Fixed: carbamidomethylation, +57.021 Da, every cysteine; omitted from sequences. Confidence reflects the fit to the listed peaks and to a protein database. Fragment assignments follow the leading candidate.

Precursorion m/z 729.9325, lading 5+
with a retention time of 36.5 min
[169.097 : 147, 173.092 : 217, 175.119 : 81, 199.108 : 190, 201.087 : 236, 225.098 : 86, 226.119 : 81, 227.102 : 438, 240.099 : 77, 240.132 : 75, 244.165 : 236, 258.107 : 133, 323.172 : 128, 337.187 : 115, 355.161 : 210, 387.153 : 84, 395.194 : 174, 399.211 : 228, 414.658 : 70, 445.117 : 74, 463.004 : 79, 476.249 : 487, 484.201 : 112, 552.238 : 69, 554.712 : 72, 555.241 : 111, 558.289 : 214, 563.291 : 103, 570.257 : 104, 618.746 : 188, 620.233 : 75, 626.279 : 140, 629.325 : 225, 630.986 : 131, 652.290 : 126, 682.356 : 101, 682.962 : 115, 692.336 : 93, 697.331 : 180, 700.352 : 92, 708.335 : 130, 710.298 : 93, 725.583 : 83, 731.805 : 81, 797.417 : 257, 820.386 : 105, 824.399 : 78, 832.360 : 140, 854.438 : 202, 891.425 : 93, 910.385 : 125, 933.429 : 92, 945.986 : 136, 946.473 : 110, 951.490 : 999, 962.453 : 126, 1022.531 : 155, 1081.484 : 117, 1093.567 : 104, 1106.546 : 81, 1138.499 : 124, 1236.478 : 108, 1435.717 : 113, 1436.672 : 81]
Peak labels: 244.165 y2; 558.289 y6; 629.325 y7; 797.417 y9; 399.211 y9++; 854.438 y10; 951.490 y11; 476.249 y11++; 1022.531 y12; 1093.567 y13; 824.399 y18++; 201.087 b2; 682.356 y8-H2O; 1081.484 b11-H3PO4; 173.092 a2; 169.097 internal PA; 199.108 internal EP-CO; 226.119 internal QP; 227.102 internal EP; 240.099 internal EQ-H2O; 240.132 internal APA; 258.107 internal EQ; 323.172 internal APGP; 337.187 internal PAPA; 355.161 internal EQP; 387.153 internal EEQ; 395.194 internal PEPA; 484.201 internal EEQP; 555.241 internal PEQEA; 626.279 internal PEQEAA; 652.290 internal PAPEQE
Interpretation: AEPEKS(ph)EGAAEEQPEPAPAPEQEAAAPGPAAGGEAPK [90%]
PTMs: phosphorylation on S6
Calculated mass: 3644.6156 Da
Backbone bonds with an ion: 10 of 36
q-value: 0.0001
From protein: Brain acid soluble protein 1 (Basp1, Q91XV3)
Location: 87-123
Observed mass: 3644.626 Da

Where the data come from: Source species: Mus musculus. Recorded for this sample: strain: C57; material: sensorimotor cortex homogenate; treatment: alpha-synuclein preformed fibrils; time: 3 months post-injection; extract: phosphopeptide enrichment (PolyMAC). The protein sample was treated with trypsin for digestion. Acquired on Orbitrap Fusion Lumos with HCD.